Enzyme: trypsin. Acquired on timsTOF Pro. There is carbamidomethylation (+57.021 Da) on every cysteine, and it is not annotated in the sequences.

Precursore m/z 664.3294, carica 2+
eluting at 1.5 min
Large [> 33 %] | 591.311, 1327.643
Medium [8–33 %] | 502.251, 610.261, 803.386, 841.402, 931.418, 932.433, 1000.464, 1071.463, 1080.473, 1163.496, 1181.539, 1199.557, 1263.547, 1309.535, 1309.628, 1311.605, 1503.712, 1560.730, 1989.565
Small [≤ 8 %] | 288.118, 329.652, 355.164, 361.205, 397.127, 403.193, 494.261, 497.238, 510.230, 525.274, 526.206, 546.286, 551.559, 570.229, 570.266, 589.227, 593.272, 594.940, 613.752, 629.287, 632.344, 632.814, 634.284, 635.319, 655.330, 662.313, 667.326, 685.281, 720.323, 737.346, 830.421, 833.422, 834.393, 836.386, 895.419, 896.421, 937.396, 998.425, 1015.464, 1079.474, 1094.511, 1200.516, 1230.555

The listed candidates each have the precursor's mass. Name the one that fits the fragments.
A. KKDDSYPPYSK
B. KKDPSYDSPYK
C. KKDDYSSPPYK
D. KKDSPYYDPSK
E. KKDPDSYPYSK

Option A.

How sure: very high, 99%
Ions assigned: y4 = 494.261 | y5 = 591.311 | y7 = 841.402 | y9 = 1071.463 | y10 = 1199.557 | b6 = 737.346 | b7 = 834.393 | b9 = 1094.511 | b10 = 1181.539 | b6-NH3 = 720.323 | precursor-H2O 2+ = 655.330 | precursor = 1327.643